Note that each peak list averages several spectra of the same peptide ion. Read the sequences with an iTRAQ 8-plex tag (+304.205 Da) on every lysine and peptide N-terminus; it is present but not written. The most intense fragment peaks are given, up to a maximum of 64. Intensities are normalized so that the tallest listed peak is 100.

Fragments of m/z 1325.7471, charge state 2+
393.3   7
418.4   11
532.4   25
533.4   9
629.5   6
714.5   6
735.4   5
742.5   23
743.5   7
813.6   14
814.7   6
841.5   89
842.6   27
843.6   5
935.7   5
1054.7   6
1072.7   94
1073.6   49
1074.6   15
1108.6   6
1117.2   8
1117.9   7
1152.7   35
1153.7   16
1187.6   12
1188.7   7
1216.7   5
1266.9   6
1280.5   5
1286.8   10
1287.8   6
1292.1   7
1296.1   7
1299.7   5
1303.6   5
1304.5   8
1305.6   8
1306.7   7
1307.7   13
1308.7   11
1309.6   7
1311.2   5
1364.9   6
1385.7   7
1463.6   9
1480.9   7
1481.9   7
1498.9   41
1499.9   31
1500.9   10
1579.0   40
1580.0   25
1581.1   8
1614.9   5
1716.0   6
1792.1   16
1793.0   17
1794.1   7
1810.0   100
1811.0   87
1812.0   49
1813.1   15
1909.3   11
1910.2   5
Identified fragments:
- 393.3: y3
- 418.4: b1
- 532.4: b2
- 533.4: b2 isotope
- 629.5: b3
- 714.5: a4
- 735.4: y6
- 742.5: b4
- 743.5: b4 isotope
- 813.6: a5
- 841.5: b5
- 842.6: b5 isotope
- 935.7: y8
- 1054.7: y9-H2O
- 1072.7: y9
- 1073.6: y9 isotope
- 1117.2: y20 2+
- 1152.7: b8
- 1153.7: b8 isotope
- 1187.6: y10
- 1188.7: y10 isotope
- 1286.8: y11
- 1287.8: y11 isotope
- 1364.9: b10
- 1385.7: y12
- 1480.9: y13-H2O
- 1498.9: y13
- 1499.9: y13 isotope
- 1579.0: b12
- 1580.0: b12 isotope
- 1716.0: b13
- 1792.1: y16-H2O
- 1793.0: y16-H2O isotope
- 1810.0: y16
- 1811.0: y16 isotope
- 1909.3: y17
- 1910.2: y17 isotope
Sequence: INPLVPVDLVVDHSIQVDFAR, probability 99%
Elemental formula: C114[13C]7H196N31[15N]O34
Backbone bonds with an ion: 13 of 20
Protein match: Aconitate hydratase 2, mitochondrial (ACO2, Q94A28)
Species: Arabidopsis thaliana
Residues the ladder does not order: P6-D8, S14-I15, Q16-D18, F19-R21

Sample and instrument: Species: Arabidopsis thaliana. Note that fragmentation was by CID. The fragment scans are low resolution (about ±0.5 m/z).